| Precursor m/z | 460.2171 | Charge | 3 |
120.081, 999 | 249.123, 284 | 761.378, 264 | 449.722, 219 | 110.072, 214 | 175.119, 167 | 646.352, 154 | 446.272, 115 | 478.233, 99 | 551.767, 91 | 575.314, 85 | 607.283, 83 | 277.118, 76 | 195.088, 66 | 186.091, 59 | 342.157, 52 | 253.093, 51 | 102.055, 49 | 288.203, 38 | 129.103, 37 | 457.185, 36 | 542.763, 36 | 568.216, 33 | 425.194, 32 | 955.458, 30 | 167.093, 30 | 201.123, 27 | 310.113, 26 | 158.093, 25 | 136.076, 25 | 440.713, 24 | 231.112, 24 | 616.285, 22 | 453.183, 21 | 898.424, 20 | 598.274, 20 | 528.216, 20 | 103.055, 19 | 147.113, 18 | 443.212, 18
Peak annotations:
Imm-E	102.055
Imm-H	110.072
Imm-F	120.081
y1-NH3	158.093
internal-GH-CO	167.093
y1	175.119
internal-GH	195.088
a2	249.123
internal-HD	253.093
b2	277.118
y2	288.203
internal-GHD	310.113
internal-FGH	342.157
y8-H2O++	440.713
y4	446.272
y8++	449.722
internal-FGHD	457.185
y9++	478.233
y10-H2O++	542.763
y10++	551.767
y5	575.314
y11-H2O++	607.283
y11++	616.285
y6	646.352
y7	761.378
y9	955.458
Peptide candidates:
* FEFGHDAEGTLR: 99%
Mods: none
Calculated mass: 1377.6313 Da
Error: -1.3 ppm
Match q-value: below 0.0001
Protein: Phosphoribosylaminoimidazole-succinocarboxamide synthase (purC, Q0RB96)
Position in protein: 210-221
Neutral mass: 1377.629 Da
Residues whose order the peaks leave open: G9-T10

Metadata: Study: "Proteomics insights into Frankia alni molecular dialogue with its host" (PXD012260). organism=Frankia alni ACN14a. Conditions of this sample: strain: ACN14a. The digesting enzyme was trypsin. The measurements were made on Q Exactive.